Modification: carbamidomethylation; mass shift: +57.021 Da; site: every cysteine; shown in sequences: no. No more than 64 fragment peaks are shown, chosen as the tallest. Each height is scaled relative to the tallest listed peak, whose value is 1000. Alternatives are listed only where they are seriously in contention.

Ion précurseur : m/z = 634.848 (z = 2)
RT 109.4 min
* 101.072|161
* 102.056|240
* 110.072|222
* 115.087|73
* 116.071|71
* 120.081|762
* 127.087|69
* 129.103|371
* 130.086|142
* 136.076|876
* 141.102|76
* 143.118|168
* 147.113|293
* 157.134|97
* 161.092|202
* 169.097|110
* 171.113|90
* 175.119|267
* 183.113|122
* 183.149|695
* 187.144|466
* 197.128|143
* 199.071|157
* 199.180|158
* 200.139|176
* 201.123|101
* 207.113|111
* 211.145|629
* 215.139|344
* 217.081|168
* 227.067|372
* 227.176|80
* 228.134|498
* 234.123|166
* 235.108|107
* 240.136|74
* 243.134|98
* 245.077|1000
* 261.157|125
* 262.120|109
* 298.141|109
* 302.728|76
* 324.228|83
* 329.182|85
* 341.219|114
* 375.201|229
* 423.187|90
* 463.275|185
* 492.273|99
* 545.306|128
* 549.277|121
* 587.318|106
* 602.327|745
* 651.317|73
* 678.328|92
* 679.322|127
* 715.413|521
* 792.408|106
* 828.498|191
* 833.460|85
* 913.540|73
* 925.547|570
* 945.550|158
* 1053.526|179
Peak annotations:
147.113,y1
261.157,y2
375.201,y3
545.306,y5
602.327,y6
715.413,y7
828.498,y8
925.547,y9
463.275,y9 2+
245.077,b2
129.103,y1-H2O
130.086,y1-NH3
227.067,b2-H2O
423.187,b4-H2O
102.056,a1
217.081,a2
228.134,internal IGG
324.228,internal PLI
341.219,internal LIGG
Proposed sequence: EDVPLIGGLNNK
Assignment confidence: 99%
Modified residues: none | Formula: C55H93N15O19 | Calculated mass: 1267.6772 Da | Bond coverage: 9 of 11 | Neutral mass: 1267.681 Da

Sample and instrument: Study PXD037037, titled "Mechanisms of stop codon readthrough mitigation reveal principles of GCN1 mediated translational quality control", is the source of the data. The study covers Caenorhabditis elegans and Homo sapiens. The protein sample was treated with trypsin for digestion. Which instrument and fragmentation? Q Exactive HF and HCD.